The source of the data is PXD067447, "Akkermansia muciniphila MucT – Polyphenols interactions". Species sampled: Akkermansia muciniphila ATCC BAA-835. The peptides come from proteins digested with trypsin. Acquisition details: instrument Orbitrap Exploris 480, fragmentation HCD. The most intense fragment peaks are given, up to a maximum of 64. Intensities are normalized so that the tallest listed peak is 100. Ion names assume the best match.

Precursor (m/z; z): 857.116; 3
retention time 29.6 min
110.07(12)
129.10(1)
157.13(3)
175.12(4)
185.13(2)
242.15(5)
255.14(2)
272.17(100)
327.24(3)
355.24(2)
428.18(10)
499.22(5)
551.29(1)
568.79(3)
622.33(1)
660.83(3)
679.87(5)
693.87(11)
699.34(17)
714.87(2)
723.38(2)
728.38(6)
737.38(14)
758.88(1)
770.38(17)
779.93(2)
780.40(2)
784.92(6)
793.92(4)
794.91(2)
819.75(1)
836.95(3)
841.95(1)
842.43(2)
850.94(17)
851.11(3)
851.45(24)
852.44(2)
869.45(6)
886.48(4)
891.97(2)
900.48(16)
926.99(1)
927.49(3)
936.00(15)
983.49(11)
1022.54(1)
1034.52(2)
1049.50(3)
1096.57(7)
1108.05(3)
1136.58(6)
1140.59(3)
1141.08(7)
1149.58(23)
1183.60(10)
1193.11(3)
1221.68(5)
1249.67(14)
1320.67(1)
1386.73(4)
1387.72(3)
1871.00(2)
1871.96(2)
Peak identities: {"175.12": "y1", "272.17": "y2", "699.34": "y6", "770.38": "y7", "869.45": "y8", "983.49": "y9", "1096.57": "y10", "1183.60": "y11", "1320.67": "y12", "660.83": "y12²⁺", "1034.52": "y19²⁺", "1108.05": "y20²⁺", "1193.11": "y22²⁺", "185.13": "b2", "242.15": "b3", "355.24": "b4", "1022.54": "b10", "1136.58": "b11", "568.79": "b11²⁺", "1249.67": "b12", "1386.73": "b13", "693.87": "b13²⁺", "737.38": "b14²⁺", "793.92": "b15²⁺", "850.94": "b16²⁺", "900.48": "b17²⁺", "1871.00": "b18", "936.00": "b18²⁺", "1149.58": "b22²⁺", "255.14": "y2-NH3", "728.38": "b14-H2O²⁺", "784.92": "b15-H2O²⁺", "841.95": "b16-H2O²⁺", "842.43": "b16-NH3²⁺", "891.97": "b17-NH3²⁺", "926.99": "b18-H2O²⁺", "927.49": "b18-NH3²⁺", "1140.59": "b22-H2O²⁺", "1141.08": "b22-NH3²⁺", "157.13": "a2", "327.24": "a4", "1221.68": "a12", "851.11": "precursor-H2O³⁺", "851.45": "precursor-NH3³⁺", "428.18": "internal PSQD", "110.07": "imm H"}
Hits:
1. IAGLFSGRGYNIHSLNVAPSQDPR, secure
Modifications: none
Matched intensity: 91%
Protein: Acetolactate synthase small subunit (Amuc_0809, B2UQA7)
Measured neutral mass: 2568.326 Da